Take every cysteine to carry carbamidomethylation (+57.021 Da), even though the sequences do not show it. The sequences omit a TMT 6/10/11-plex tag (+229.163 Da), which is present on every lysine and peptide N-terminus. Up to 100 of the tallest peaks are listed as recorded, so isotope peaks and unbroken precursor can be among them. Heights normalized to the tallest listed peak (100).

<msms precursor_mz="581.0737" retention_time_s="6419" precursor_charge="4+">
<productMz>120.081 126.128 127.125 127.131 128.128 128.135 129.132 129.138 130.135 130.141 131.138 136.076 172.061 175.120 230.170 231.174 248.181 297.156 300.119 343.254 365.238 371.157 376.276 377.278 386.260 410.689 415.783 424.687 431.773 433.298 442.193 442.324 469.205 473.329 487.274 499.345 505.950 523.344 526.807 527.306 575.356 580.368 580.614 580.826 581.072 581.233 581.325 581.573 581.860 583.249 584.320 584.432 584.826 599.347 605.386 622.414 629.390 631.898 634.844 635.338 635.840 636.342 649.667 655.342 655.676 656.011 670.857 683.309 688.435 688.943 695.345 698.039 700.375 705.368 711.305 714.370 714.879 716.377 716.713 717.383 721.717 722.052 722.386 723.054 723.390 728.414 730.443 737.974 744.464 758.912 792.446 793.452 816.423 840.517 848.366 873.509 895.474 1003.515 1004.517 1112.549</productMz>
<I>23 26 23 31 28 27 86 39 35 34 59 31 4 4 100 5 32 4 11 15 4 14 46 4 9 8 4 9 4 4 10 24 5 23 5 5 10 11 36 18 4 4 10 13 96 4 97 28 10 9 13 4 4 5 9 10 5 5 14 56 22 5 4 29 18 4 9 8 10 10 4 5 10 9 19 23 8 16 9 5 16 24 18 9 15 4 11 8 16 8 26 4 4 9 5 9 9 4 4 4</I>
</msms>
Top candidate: LVYREYTDASFTNRK (prob. 0.99)
Mods: only the fixed ones
Formula: C99[13C]8H167N25[15N]2O30
Calculated monoisotopic mass: 2320.2581 Da
Error: +3.3 ppm
Bonds covered: 10 of 14
Source protein: Ceruloplasmin (CP, P00450)
Residues: 423-437
Precursor neutral mass: 2320.266 Da
Peak annotations: 376.276: y1 | 526.807: y7 2+ | 584.320: y8 2+ | 634.844: y9 2+ | 716.377: y10 2+ | 343.254: b1 | 442.324: b2 | 605.386: b3 | 635.338: b8 2+ | 670.857: b9 2+ | 714.370: b10 2+ | 629.390: y3-NH3 | 730.443: y4-NH3 | 744.464: b4-NH3 | 873.509: b5-NH3 | 705.368: b10-H2O 2+ | 581.072: precursor 4+ | 120.081: imm(F) | 136.076: imm(Y) | 230.170: tag ion | 126.128: tag reporter | 127.125: tag reporter | 127.131: tag reporter | 128.128: tag reporter | 128.135: tag reporter | 129.132: tag reporter | 129.138: tag reporter | 130.135: tag reporter | 130.141: tag reporter | 131.138: tag reporter | 231.174: tag ion iso1 | 377.278: y1 iso1 | 527.306: y7 2+ iso1 | 581.325: precursor 4+ iso1 | 581.573: precursor 4+ iso2 | 584.826: y8 2+ iso1 | 635.840: b8 2+ iso1 | 636.342: b8 2+ iso2

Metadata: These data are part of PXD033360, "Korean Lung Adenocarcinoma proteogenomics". Sample organism: Homo sapiens. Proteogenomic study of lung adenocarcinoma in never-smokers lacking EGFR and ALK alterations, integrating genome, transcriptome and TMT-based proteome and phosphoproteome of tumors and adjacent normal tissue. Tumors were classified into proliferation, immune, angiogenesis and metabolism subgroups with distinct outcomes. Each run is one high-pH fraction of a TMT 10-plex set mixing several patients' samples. Sample conditions: material: lung tissue; clinical group: never-smoker lung adenocarcinoma without EGFR or ALK alteration; extract: tryptic peptides, high-pH reversed-phase fraction, global proteome; fraction: 12. Digest: trypsin. Instrument: Q Exactive, HCD.